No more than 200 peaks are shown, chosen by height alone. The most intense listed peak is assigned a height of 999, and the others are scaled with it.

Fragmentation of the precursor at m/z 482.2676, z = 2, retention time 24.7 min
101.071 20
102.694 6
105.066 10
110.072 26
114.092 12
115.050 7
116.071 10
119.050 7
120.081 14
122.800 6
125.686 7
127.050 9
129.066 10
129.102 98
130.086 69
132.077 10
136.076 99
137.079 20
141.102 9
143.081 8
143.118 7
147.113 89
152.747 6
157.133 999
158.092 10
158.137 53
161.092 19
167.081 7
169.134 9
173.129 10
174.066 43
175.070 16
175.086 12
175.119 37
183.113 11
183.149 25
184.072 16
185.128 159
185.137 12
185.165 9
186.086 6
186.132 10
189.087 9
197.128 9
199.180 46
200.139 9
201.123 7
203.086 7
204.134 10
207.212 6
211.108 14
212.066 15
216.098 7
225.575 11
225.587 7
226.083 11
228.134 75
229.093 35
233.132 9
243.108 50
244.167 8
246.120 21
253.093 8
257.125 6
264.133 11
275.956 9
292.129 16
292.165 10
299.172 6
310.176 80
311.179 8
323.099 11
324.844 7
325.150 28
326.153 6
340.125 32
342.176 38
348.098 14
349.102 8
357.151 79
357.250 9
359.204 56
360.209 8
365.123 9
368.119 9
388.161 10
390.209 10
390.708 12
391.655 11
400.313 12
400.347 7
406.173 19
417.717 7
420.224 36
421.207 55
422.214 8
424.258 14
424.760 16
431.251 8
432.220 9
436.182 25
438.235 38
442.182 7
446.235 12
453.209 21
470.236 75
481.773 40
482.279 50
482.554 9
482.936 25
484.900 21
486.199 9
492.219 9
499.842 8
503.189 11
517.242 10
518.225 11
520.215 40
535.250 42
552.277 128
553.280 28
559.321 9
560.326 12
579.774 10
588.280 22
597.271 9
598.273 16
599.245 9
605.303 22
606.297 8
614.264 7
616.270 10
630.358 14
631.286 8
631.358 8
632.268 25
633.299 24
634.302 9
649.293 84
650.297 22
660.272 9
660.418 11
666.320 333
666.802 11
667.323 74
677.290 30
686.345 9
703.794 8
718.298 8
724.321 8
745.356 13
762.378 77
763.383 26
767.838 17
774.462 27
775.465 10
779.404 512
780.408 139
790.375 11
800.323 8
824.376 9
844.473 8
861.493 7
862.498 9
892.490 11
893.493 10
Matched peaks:
m/z 157.133: a2
m/z 779.404: y6
m/z 666.320: y5
m/z 185.128: b2
m/z 780.408: y6+i
m/z 552.277: y4
m/z 136.076: immonium Y
m/z 129.102: y1-18
m/z 147.113: y1
m/z 649.293: y5-17
m/z 310.176: y2
m/z 357.151: internal NNQ
m/z 762.378: y6-17
m/z 470.236: internal INNQ
m/z 228.134: internal IN
m/z 667.323: y5+i
m/z 130.086: y1-17
m/z 421.207: y3-17
m/z 158.137: a2+i
m/z 243.108: internal NQ
m/z 535.250: y4-17
m/z 520.215: internal NNQY
m/z 438.235: y3
m/z 342.176: internal INN
m/z 420.224: y3-18
m/z 229.093: internal NN
m/z 553.280: y4+i
m/z 325.150: y5-17^2
m/z 763.383: y6-17+i
m/z 650.297: y5-17+i
m/z 101.071: immonium Q
m/z 137.079: immonium Y+i
m/z 406.173: internal NQY
m/z 292.129: internal QY
m/z 892.490: y7
m/z 264.133: internal QY-28
m/z 390.209: y6^2
m/z 292.165: y2-18
m/z 893.493: y7+i
m/z 200.139: internal IN-28
m/z 311.179: y2+i
Leading candidate: AIINNQYK, probability 99%
Chemical formula: C43H70N12O13
Calculated monoisotopic mass: 962.5185 Da
Matched intensity: 70%
Cleavages seen: 7 of 7
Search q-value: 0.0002
Order taken from the database: none

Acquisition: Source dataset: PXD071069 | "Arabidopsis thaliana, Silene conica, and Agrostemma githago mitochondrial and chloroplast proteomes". Sample conditions: organism: Arabidopsis thaliana; strain: Col-0; material: purified chloroplasts from rosette leaves; time: about 9 weeks after sowing; medium: potting mix, short day (10 h light); extract: PreOmics iST lysis, S-trap tryptic digest. Enzymatic digestion was performed using trypsin. Spectra were recorded on Q Exactive HF using HCD fragmentation.